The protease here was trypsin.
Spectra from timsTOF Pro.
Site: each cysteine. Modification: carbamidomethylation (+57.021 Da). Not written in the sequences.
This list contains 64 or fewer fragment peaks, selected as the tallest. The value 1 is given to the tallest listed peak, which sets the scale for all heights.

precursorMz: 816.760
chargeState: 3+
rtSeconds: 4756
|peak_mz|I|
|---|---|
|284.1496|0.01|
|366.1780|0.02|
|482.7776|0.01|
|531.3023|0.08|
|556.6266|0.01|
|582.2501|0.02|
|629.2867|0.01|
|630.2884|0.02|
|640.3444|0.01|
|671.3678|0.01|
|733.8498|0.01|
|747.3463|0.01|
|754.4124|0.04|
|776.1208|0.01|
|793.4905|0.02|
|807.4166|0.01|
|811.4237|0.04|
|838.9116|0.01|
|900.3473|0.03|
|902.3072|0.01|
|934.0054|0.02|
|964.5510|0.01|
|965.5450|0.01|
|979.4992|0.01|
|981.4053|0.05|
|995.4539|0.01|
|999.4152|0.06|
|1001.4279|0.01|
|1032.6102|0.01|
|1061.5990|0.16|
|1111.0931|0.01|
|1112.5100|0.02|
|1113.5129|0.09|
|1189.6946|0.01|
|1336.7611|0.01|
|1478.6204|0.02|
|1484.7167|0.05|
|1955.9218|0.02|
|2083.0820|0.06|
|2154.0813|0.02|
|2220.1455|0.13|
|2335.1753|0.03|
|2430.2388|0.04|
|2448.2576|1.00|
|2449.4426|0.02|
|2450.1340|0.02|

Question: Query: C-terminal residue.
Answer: Lysine, symbol K.

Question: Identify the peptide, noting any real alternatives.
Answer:
1. IDHDTCGTVIFKPPLPISYFK, very high, 99%

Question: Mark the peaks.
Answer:
parent: 2448.2576
y9: 1061.5990
y19: 2220.1455
y9++: 531.3023
y18: 2083.0820
b9: 999.4152
b9-H2O: 981.4053
b13: 1484.7167
y6: 754.4124
b8: 900.3473
y20: 2335.1753
b10: 1112.5100
b5: 582.2501
b3: 366.1780
y16++: 934.0054
b11++: 630.2884
y8++: 482.7776
y8: 964.5510
y10: 1189.6946
b13-H2O++: 733.8498
y11: 1336.7611

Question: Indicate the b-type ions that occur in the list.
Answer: b3, b5, b8, b9, b10, b11 and b13.